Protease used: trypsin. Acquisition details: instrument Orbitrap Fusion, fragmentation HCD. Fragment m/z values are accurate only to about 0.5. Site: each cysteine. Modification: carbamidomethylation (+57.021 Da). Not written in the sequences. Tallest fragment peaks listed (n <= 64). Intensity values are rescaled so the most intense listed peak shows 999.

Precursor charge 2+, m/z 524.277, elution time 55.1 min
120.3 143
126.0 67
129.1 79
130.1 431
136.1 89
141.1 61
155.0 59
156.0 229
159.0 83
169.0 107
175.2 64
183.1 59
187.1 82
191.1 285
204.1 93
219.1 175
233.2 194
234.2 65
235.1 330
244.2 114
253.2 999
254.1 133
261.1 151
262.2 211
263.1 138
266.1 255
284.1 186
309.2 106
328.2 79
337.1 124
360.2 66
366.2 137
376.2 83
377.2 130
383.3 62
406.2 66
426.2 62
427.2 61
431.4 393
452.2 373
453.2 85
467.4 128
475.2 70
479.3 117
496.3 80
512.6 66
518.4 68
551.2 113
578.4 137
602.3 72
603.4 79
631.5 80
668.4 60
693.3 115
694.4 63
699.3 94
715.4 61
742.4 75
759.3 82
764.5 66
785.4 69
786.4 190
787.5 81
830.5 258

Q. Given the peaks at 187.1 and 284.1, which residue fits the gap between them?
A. The difference is 97.0, which corresponds to proline (P), residue mass 97.1.

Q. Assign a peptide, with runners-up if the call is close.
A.
1) EGPADVLIPH (0.99)

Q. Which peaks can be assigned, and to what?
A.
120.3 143 ?
126.0 67 ?
129.1 79 ?
130.1 431 ?
136.1 89 ?
141.1 61 ?
155.0 59 ?
156.0 229 y1
159.0 83 a2
169.0 107 b2-H2O
175.2 64 ?
183.1 59 ?
187.1 82 b2
191.1 285 ?
204.1 93 ?
219.1 175 ?
233.2 194 ?
234.2 65 ?
235.1 330 y2-H2O
244.2 114 ?
253.2 999 y2
254.1 133 ?
261.1 151 ?
262.2 211 ?
263.1 138 ?
266.1 255 b3-H2O
284.1 186 b3
309.2 106 ?
328.2 79 ?
337.1 124 b4-H2O
360.2 66 ?
366.2 137 y3
376.2 83 ?
377.2 130 ?
383.3 62 ?
406.2 66 ?
426.2 62 ?
427.2 61 ?
431.4 393 y8(2+)
452.2 373 b5-H2O
453.2 85 b5-H2O+i
467.4 128 ?
475.2 70 ?
479.3 117 y4
496.3 80 ?
512.6 66 ?
518.4 68 ?
551.2 113 b6-H2O
578.4 137 y5
602.3 72 ?
603.4 79 ?
631.5 80 ?
668.4 60 ?
693.3 115 y6
694.4 63 y6+i
699.3 94 ?
715.4 61 ?
742.4 75 ?
759.3 82 ?
764.5 66 y7
785.4 69 ?
786.4 190 ?
787.5 81 ?
830.5 258 ?

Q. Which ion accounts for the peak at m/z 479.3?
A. m/z 479.3 is assigned as y4, that is, the last 4 residues (LIPH), charge 1+.

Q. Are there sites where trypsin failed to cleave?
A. No.

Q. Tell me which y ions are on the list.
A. y1, y2, y3, y4, y5, y6, y7 and y8.

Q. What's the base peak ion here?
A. The peak at m/z 253.2 is y2: the last 2 residues (PH), charge 1+.